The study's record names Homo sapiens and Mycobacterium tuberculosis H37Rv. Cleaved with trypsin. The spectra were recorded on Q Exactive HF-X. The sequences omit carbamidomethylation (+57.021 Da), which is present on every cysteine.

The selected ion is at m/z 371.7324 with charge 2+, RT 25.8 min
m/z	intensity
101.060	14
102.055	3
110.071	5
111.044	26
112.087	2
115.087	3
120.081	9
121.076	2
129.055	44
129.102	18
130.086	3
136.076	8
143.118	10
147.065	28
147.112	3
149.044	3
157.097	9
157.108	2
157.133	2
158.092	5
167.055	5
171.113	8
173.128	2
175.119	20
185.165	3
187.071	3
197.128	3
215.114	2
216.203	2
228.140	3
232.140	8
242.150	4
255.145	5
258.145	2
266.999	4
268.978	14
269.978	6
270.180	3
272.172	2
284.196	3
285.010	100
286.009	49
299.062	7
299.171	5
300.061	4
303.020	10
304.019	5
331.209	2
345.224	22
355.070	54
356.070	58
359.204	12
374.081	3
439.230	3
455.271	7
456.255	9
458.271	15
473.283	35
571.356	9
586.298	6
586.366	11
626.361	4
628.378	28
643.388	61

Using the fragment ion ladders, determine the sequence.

Given a precursor m/z of 371.7324 and a charge of 2+, the neutral mass equals 741.450 Da.

y ions in order from the C-terminus, measured from water plus a proton (19.018):
y1 175.119: +156.101 = R
y2 232.140: +57.021 = G
y3 345.224: +113.084 = L/I
y4 473.283: +128.059 = Q
y5 586.366: +113.083 = L/I
y6 643.388: +57.022 = G
Remaining mass between the last y ion and MH+: 99.07 = V

The b ions, taken from the N-terminus, build up from a proton (1.007):
b(n) 157.097: +156.090 = a mass that would fit R, or G + V
b(n) 270.180: +113.083 = L/I

Answer: the peptide is VGIQLGR, with calculated mass 741.450 Da. Note that the steps do not separate L from I.

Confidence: 99%
Marked peaks: 175.119 [y1], 232.140 [y2], 345.224 [y3], 473.283 [y4], 586.366 [y5], 643.388 [y6], 157.097 [b2], 270.180 [b3], 157.108 [y1-H2O], 158.092 [y1-NH3], 215.114 [y2-NH3], 455.271 [y4-H2O], 456.255 [y4-NH3], 626.361 [y6-NH3], 129.102 [a2], 299.171 [internal-GIQ], 112.087 [imm(R-NH3)]